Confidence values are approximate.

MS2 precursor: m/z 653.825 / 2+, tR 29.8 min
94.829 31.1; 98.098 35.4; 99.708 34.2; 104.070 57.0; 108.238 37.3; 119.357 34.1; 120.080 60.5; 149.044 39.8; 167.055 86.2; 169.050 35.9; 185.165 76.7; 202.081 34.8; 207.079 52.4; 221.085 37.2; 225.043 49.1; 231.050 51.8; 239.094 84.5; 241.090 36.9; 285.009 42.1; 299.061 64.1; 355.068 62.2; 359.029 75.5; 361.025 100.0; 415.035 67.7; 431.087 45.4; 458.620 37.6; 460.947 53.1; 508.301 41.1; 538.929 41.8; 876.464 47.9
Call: SNTQAERSIIGM
Est. probability: 0.90
Competing matches: none
Formula: C52H91N17O20S
Matched intensity: 9%
Backbone bonds with an ion: 3 of 11
Peaks accounted for:
ion	m/z
y2	207.08
y8	876.46
b2	202.08

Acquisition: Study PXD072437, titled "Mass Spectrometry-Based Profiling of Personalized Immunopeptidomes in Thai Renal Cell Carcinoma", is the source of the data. The material is from Homo sapiens. The analysis was done without digesting the sample with a protease. The mass spectrometer was Q Exactive HF.